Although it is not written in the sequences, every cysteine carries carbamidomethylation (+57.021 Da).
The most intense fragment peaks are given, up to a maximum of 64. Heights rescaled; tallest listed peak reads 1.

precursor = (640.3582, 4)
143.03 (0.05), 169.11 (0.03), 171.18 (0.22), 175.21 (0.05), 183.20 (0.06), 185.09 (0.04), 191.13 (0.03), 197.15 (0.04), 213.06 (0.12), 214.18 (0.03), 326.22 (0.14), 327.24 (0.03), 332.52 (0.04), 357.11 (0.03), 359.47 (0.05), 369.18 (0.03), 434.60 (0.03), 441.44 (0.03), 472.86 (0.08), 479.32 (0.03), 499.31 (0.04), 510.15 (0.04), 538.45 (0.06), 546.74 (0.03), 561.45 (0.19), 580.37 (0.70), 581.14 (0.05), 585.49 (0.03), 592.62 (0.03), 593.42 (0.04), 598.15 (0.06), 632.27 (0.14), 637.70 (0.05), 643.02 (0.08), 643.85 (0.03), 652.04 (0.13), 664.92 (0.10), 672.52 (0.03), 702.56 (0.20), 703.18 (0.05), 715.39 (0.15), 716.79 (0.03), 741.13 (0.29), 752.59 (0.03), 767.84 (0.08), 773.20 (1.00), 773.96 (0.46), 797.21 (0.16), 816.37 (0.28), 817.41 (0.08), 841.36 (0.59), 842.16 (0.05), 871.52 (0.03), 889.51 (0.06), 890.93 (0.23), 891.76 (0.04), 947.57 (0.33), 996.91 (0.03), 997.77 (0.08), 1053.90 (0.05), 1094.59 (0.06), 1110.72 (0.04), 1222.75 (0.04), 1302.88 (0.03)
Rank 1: LGAPDLVLVHDAARPFVDEALIAR
How sure: 98%
Modified residues: none; Elemental formula: C116H188N32O33; Calculated monoisotopic mass: 2557.4017 Da; Precursor error: +0.8 ppm; Matched intensity: 32%; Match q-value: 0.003; From protein: Bifunctional enzyme IspD/IspF (ispDF, A0AAX3WBI1); Position in protein: 115-138; Neutral mass: 2557.404 Da; Order not shown by the fragments: L1-G2, A3-P4, V7-L8, H10-D18, E19-A23
Ions assigned:
143.03 (0.05) [a2], 169.11 (0.03) [?], 171.18 (0.22) [b2], 175.21 (0.05) [y1], 183.20 (0.06) [?], 185.09 (0.04) [?], 191.13 (0.03) [?], 197.15 (0.04) [?], 213.06 (0.12) [?], 214.18 (0.03) [?], 326.22 (0.14) [?], 327.24 (0.03) [?], 332.52 (0.04) [?], 357.11 (0.03) [?], 359.47 (0.05) [?], 369.18 (0.03) [?], 434.60 (0.03) [?], 441.44 (0.03) [?], 472.86 (0.08) [?], 479.32 (0.03) [?], 499.31 (0.04) [?], 510.15 (0.04) [?], 538.45 (0.06) [?], 546.74 (0.03) [?], 561.45 (0.19) [y15+++], 580.37 (0.70) [?], 581.14 (0.05) [?], 585.49 (0.03) [?], 592.62 (0.03) [?], 593.42 (0.04) [?], 598.15 (0.06) [?], 632.27 (0.14) [?], 637.70 (0.05) [?], 643.02 (0.08) [?], 643.85 (0.03) [?], 652.04 (0.13) [?], 664.92 (0.10) [y18+++], 672.52 (0.03) [y6], 702.56 (0.20) [y19+++], 703.18 (0.05) [?], 715.39 (0.15) [y13++ or b14++], 716.79 (0.03) [?], 741.13 (0.29) [y20+++], 752.59 (0.03) [?], 767.84 (0.08) [?], 773.20 (1.00) [?], 773.96 (0.46) [?], 797.21 (0.16) [y22+++], 816.37 (0.28) [?], 817.41 (0.08) [?], 841.36 (0.59) [y15++], 842.16 (0.05) [?], 871.52 (0.03) [?], 889.51 (0.06) [?], 890.93 (0.23) [y16++], 891.76 (0.04) [?], 947.57 (0.33) [?], 996.91 (0.03) [?], 997.77 (0.08) [b10-H2O], 1053.90 (0.05) [?], 1094.59 (0.06) [?], 1110.72 (0.04) [y20++], 1222.75 (0.04) [?], 1302.88 (0.03) [?]

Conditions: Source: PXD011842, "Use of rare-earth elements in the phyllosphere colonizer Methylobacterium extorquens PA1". organism=Methylorubrum extorquens PA1. Experimental condition: strain: PA1; material: bacterial cells. Proteins were digested with trypsin. For these measurements the instrument was Orbitrap Fusion and fragmentation was done by HCD. Fragment tolerance: 0.5 m/z.